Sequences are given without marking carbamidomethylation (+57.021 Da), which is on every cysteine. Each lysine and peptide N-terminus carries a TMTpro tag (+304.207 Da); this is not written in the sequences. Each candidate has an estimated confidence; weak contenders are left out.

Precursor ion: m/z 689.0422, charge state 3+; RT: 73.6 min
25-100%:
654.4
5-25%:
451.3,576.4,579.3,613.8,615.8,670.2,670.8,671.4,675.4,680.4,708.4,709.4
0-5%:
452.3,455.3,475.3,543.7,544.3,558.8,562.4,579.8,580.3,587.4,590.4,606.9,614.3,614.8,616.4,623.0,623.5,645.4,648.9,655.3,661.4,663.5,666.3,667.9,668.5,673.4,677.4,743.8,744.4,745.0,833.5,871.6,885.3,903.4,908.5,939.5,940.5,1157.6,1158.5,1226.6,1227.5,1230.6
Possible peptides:
1. YENVEFASIEQK (prob. 90%)
Elemental formula: C81[13C]14H147N17[15N]4O29
Calculated monoisotopic mass: 2064.1025 Da
Error: +1.1 ppm
Share of listed intensity explained: 20%
Backbone bonds with an ion: 4 of 11
Protein match: Maltose/maltodextrin ABC transporter, substrate binding periplasmic protein MalE (KY5_2223, A0A291Q685)
Specificity: one end was not made by the enzyme
Order not fixed by the main ion series: Y1-A7, E10-Q11
Marked peaks:
y1	451.3
y1 M+1	452.3
y2-17	562.4
y2 or b7^2+	579.3
b8-18^2+	613.8
b8^2+	623.0
b9-18^2+	670.2
y3	708.4
y3 M+1	709.4
b7	1157.6

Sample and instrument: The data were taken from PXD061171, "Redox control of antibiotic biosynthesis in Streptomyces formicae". Organism of origin: Streptomyces formicae. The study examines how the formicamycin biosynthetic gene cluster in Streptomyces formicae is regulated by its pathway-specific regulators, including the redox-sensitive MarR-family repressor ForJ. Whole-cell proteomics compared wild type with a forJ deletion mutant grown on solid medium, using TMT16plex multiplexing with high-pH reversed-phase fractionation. Conditions of this sample: material: whole-cell biomass; medium: SFM agar; time: 5 days growth. The enzyme used for digestion was trypsin. Instrument = Orbitrap Eclipse; fragmentation = CID. Expect fragment mass errors of up to 0.5 m/z.